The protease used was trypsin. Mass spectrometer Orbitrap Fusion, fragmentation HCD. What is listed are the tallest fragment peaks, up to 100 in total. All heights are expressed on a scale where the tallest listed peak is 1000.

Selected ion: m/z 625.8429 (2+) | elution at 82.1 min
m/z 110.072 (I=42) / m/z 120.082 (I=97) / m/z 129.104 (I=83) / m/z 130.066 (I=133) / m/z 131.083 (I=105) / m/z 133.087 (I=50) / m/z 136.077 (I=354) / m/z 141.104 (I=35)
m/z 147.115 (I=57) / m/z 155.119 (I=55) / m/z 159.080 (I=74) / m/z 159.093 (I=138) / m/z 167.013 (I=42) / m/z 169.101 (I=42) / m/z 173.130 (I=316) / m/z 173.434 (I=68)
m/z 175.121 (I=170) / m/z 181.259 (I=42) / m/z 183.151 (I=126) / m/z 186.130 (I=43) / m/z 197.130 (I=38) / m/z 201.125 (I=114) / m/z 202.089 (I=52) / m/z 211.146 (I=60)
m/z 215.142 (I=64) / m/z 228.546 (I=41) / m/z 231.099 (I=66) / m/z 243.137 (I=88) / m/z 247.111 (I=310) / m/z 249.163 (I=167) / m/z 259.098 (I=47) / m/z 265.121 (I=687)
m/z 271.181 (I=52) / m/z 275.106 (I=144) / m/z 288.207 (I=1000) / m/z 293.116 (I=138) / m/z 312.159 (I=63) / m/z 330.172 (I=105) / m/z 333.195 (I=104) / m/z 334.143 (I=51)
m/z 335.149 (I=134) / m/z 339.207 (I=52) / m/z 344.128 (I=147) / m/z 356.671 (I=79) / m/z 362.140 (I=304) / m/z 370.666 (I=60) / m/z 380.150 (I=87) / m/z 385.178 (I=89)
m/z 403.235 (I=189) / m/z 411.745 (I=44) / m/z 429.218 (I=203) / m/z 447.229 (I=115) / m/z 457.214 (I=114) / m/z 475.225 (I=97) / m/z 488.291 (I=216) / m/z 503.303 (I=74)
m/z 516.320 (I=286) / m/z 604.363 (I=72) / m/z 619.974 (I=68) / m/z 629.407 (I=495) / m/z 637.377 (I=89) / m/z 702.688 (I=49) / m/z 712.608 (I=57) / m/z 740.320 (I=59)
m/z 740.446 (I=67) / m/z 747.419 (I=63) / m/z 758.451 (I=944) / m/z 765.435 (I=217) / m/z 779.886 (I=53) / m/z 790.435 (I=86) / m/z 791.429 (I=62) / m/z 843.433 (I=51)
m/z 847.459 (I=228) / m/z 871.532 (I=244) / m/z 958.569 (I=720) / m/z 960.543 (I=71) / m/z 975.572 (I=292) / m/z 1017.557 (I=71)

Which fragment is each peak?
136.077 → Imm-Y
173.130 → internal SI-CO
175.121 → y1
201.125 → internal SI
215.142 → internal IE-CO
243.137 → internal IE
265.121 → a2
271.181 → y2-NH3
275.106 → b2-H2O
288.207 → y2
293.116 → b2
312.159 → internal SIE-H2O
330.172 → internal SIE
362.140 → b3-H2O
380.150 → b3
403.235 → y3
475.225 → b4-H2O
516.320 → y4
629.407 → y5
740.446 → y6-H2O
758.451 → y6
871.532 → y7
958.569 → y8

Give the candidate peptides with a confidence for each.
1. EYSIELIDLR, 0.99

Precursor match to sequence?
Calculation gives m/z 625.8350, hence an error of +12.6 ppm.